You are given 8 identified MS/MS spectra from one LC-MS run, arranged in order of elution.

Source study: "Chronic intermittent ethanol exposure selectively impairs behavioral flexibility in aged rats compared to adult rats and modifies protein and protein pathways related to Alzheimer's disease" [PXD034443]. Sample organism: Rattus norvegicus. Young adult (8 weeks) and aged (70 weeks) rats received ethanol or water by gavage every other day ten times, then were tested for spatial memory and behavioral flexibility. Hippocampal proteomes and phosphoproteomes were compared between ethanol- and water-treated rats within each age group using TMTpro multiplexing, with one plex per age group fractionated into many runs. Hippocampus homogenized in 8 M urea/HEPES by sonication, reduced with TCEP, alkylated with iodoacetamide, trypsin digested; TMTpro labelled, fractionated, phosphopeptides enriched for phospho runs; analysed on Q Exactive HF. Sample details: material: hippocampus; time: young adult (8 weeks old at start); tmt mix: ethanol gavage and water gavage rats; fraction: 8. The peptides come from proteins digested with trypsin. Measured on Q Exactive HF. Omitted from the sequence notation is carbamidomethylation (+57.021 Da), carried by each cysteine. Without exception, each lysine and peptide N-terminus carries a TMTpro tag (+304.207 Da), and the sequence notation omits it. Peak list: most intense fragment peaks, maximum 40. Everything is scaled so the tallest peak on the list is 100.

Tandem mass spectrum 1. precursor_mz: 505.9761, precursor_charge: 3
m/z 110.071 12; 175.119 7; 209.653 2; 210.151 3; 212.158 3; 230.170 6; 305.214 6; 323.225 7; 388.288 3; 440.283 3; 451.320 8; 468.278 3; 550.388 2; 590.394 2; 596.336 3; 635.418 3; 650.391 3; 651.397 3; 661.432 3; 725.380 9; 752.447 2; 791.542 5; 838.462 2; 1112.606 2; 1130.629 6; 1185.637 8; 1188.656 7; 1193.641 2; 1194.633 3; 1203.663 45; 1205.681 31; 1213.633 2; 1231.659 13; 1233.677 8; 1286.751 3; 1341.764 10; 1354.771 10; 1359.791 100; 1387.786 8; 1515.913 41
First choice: YQEIAKR
How sure: probable, 90%
Runners-up: none
Fragment matches:
* 175.119 = y1 +R
* 791.542 = y4 +IAK
* 468.278 = b1 +Y
* 596.336 = b2 +Q
* 725.380 = b3 +E
* 838.462 = b4 +I
* 590.394 = y2-NH3
* 661.432 = y3-NH3
* 440.283 = a1
* 1515.913 = precursor
* 305.214 = cleaved tag

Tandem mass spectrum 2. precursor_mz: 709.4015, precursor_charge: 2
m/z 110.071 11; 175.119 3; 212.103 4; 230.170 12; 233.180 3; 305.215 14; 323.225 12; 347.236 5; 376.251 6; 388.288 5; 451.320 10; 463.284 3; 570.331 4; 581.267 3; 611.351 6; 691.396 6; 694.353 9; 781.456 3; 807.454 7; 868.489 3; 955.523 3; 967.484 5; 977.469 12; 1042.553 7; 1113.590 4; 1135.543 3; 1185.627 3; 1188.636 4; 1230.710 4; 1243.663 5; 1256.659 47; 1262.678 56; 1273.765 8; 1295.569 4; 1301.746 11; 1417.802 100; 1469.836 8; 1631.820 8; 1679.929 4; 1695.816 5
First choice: ASSSGLCK
How sure: probable, 90%
Runners-up: none
Fragment matches:
* 451.320 = y1 +K
* 611.351 = y2 +C
* 781.456 = y4 +GL
* 868.489 = y5 +S
* 955.523 = y6 +S
* 1042.553 = y7 +S
* 376.251 = b1 +A
* 463.284 = b2 +S
* 807.454 = b6
* 967.484 = b7 +C
* 1417.802 = precursor
* 305.215 = cleaved tag

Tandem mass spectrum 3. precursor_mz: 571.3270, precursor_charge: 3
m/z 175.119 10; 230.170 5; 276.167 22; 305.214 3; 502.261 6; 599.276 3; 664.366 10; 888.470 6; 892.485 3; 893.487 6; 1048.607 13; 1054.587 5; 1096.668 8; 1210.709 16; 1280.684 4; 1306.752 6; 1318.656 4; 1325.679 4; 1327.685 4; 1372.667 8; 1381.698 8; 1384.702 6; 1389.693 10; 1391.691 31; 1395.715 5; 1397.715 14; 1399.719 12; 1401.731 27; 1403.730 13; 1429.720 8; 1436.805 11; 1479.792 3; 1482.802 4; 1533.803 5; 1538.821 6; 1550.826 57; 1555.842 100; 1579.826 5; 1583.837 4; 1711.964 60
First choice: MLDKNPETR
How sure: confident, 99%
Runners-up: none
Fragment matches:
* 175.119 = y1 +R
* 276.167 = y2 +T
* 502.261 = y4 +PE
* 1048.607 = y6 +KN
* 664.366 = b3 +MLD
* 1096.668 = b4 +K
* 1210.709 = b5 +N
* 1436.805 = b7 +PE
* 599.276 = y5-NH3
* 1711.964 = precursor
* 305.214 = cleaved tag

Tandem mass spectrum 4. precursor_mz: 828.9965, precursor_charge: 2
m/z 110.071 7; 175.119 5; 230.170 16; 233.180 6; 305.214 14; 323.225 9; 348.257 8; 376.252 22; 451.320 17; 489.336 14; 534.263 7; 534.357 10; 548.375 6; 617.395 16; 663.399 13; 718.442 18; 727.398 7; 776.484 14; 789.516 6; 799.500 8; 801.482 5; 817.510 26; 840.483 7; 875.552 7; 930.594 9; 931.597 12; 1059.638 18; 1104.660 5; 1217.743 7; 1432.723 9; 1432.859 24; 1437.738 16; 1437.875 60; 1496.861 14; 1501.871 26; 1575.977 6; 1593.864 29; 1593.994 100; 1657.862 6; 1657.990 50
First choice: ALQTVIEM[Oxidation]K
How sure: confident, 99%
Runners-up: none
Fragment matches:
* 451.320 = y1 +K
* 727.398 = y3 +EM[Oxidation]
* 840.483 = y4 +I
* 376.252 = b1 +A
* 489.336 = b2 +L
* 617.395 = b3 +Q
* 718.442 = b4 +T
* 817.510 = b5 +V
* 930.594 = b6 +I
* 1059.638 = b7 +E
* 534.357 = y2-CH4SO
* 663.399 = y3-CH4SO
* 776.484 = y4-CH4SO
* 875.552 = y5-CH4SO
* 1104.660 = y7-CH4SO
* 1217.743 = y8-CH4SO
* 799.500 = b5-H2O
* 348.257 = a1
* 789.516 = a5
* 305.214 = cleaved tag

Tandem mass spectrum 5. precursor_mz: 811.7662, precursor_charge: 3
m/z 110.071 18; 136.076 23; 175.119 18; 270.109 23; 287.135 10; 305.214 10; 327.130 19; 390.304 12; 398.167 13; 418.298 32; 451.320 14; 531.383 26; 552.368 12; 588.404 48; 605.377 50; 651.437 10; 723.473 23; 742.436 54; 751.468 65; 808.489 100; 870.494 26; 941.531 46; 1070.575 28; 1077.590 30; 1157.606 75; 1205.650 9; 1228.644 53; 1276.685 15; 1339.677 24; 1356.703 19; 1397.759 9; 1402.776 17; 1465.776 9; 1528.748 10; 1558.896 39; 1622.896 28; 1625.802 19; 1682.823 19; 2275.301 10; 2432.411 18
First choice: LLGYGPGDQASEAQHGFLLR
How sure: confident, 99%
Runners-up: none
Fragment matches:
* 175.119 = y1 +R
* 605.377 = y5
* 742.436 = y6 +H
* 870.494 = y7 +Q
* 941.531 = y8 +A
* 1070.575 = y9 +E
* 1157.606 = y10 +S
* 1228.644 = y11 +A
* 1356.703 = y12 +Q
* 1528.748 = y14 +GD
* 1625.802 = y15 +P
* 1682.823 = y16 +G
* 418.298 = b1 +L
* 531.383 = b2 +L
* 588.404 = b3 +G
* 751.468 = b4 +Y
* 808.489 = b5 +G
* 1077.590 = b8 +PGD
* 1205.650 = b9 +Q
* 1276.685 = b10 +A
* 1339.677 = y12-NH3
* 390.304 = a1
* 723.473 = a4
* 270.109 = int PGD
* 287.135 = int QAS
* 327.130 = int GPGD
* 398.167 = int PGDQ
* 110.071 = immonium H
* 136.076 = immonium Y
* 305.214 = cleaved tag

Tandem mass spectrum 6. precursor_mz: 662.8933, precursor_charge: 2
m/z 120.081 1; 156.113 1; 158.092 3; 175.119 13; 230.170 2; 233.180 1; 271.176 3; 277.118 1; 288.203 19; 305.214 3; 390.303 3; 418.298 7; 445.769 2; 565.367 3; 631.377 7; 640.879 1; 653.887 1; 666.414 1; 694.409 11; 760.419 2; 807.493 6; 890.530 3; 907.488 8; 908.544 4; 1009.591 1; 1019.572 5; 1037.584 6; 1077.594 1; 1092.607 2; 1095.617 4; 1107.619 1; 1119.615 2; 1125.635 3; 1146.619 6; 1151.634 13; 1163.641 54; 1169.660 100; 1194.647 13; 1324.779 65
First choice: IFELTELR
How sure: confident, 99%
Runners-up: none
Fragment matches:
* 175.119 = y1 +R
* 288.203 = y2 +L
* 631.377 = y5 +LTE
* 760.419 = y6 +E
* 907.488 = y7 +F
* 418.298 = b1 +I
* 565.367 = b2 +F
* 694.409 = b3 +E
* 807.493 = b4 +L
* 908.544 = b5 +T
* 1037.584 = b6 +E
* 158.092 = y1-NH3
* 271.176 = y2-NH3
* 890.530 = b5-H2O
* 1019.572 = b6-H2O
* 390.303 = a1
* 666.414 = a3
* 1009.591 = a6
* 653.887 = precursor-H2O++
* 1324.779 = precursor
* 120.081 = immonium F
* 305.214 = cleaved tag

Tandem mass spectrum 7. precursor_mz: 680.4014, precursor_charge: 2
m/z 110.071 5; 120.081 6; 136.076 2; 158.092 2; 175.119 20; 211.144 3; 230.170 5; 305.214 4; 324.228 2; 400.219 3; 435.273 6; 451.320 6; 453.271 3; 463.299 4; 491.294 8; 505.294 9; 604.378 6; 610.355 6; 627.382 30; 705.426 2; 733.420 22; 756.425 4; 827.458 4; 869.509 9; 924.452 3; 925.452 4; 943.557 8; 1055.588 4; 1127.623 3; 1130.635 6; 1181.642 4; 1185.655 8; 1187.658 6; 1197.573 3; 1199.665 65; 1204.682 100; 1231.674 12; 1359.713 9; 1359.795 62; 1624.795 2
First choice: WLEPLLER
How sure: confident, 99%
Runners-up: none
Fragment matches:
* 175.119 = y1 +R
* 627.382 = y5
* 756.425 = y6 +E
* 869.509 = y7 +L
* 491.294 = b1 +W
* 604.378 = b2 +L
* 733.420 = b3 +E
* 943.557 = b5 +PL
* 158.092 = y1-NH3
* 400.219 = y3-NH3
* 610.355 = y5-NH3
* 463.299 = a1
* 705.426 = a3
* 1359.795 = precursor
* 324.228 = int PLL
* 453.271 = int LEPL
* 305.214 = cleaved tag

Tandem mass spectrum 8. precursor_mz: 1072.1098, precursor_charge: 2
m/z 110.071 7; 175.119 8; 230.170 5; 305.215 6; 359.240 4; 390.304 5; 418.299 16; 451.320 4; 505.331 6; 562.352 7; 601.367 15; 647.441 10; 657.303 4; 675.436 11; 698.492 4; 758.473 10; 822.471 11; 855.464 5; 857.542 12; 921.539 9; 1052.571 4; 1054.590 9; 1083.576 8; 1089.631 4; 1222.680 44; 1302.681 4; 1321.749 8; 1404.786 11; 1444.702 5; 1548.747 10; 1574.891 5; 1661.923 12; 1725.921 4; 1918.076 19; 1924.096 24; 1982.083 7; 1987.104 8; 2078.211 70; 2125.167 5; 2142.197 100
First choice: LSGIM[Oxidation]VPAPIQDLEALR
How sure: confident, 99%
Runners-up: none
Fragment matches:
* 175.119 = y1 +R
* 359.240 = y3 +AL
* 601.367 = y5 +LE
* 1054.590 = y9
* 1222.680 = y11 +PA
* 1321.749 = y12 +V
* 1725.921 = y16
* 418.299 = b1 +L
* 505.331 = b2 +S
* 562.352 = b3 +G
* 675.436 = b4 +I
* 822.471 = b5 +M[Oxidation]
* 921.539 = b6 +V
* 1089.631 = b8 +PA
* 1404.786 = y13-CH4SO
* 1574.891 = y15-CH4SO
* 1661.923 = y16-CH4SO
* 758.473 = b5-CH4SO
* 857.542 = b6-CH4SO
* 390.304 = a1
* 647.441 = a4
* 305.215 = cleaved tag